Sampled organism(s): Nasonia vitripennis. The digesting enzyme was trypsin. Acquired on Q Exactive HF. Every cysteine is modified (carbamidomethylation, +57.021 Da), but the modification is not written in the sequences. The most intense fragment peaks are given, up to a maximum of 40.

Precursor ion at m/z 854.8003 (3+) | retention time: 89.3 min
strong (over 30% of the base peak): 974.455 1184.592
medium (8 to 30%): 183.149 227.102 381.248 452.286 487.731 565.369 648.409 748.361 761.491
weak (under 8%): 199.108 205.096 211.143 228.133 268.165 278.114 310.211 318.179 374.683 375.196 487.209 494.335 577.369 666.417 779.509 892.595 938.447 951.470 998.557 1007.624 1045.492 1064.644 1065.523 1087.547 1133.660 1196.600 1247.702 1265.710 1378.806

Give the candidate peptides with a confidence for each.
APVIAITILDGSNIPLPEPFEAER [99%]

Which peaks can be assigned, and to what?
375.196 is y(3), 748.361 is y(6), 374.683 is y(6) 2+, 974.455 is y(8), 487.731 is y(8) 2+, 1087.547 is y(9), 1184.592 is y(10), 268.165 is b(3), 381.248 is b(4), 452.286 is b(5), 565.369 is b(6), 666.417 is b(7), 779.509 is b(8), 892.595 is b(9), 1007.624 is b(10), 1064.644 is b(11), 1265.710 is b(13), 1378.806 is b(14), 487.209 is y(4)-NH3, 648.409 is b(7)-H2O, 761.491 is b(8)-H2O, 1133.660 is b(12)-H2O, 1247.702 is b(13)-H2O, 183.149 is int(IP-CO), 199.108 is int(PE-CO), 211.143 is int(IP), 227.102 is int(PE), 228.133 is int(NI), 310.211 is int(PVI), 494.335 is int(PVIAI)

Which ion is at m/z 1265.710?
It is b(13) at m/z 1265.710: the first 13 residues (APVIAITILDGSN), charge 1+.

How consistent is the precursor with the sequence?
Calc. m/z 854.7986, error +1.9 ppm.

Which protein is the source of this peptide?
Lethal giant larvae homologue 2 domain-containing protein (A0A7M7H4I0), residues 804 to 827 (shared; other genes: 5).

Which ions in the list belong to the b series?
b3, b4, b5, b6, b7, b8, b9, b10, b11, b13 and b14.